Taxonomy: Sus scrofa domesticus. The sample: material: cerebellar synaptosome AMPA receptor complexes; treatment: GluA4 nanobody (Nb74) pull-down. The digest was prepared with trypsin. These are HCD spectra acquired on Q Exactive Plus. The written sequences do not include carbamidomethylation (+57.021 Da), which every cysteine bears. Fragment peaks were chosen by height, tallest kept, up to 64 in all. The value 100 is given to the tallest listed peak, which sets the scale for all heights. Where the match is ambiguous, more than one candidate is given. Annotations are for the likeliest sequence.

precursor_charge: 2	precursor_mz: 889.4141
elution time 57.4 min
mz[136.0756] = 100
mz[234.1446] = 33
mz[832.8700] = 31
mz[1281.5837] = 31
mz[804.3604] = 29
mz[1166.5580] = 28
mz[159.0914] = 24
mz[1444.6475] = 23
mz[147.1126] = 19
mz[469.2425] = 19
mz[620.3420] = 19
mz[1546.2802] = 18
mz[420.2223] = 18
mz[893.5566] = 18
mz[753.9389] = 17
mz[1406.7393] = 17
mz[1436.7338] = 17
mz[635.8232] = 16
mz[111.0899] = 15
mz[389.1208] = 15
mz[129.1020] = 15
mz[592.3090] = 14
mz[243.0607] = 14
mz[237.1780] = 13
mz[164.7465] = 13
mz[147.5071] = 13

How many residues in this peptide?
It contains 15 residues.

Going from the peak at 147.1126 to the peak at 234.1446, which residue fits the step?
The distance between the peaks is 87.0320, which fits the residue mass of serine (S), 87.0320.

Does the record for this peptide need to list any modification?
No.

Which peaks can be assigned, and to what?
| m/z | ion |
|---|---|
| 147.1126 | y(1) |
| 234.1446 | y(2) |
| 420.2223 | y(3) |
| 620.3420 | y(5) |
| 1166.5580 | y(10) |
| 1281.5837 | y(11) |
| 1444.6475 | y(12) |
| 804.3604 | y(13)^2 |
| 832.8700 | y(14)^2 |
| 129.1020 | y(1)-H2O |
| 136.0756 | imm Y |
| 159.0914 | imm W |

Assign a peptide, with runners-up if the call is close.
1) IGYYDSTKDDLSWSK (99%)

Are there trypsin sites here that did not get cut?
Missed cleavages: 1; C-terminal to K8.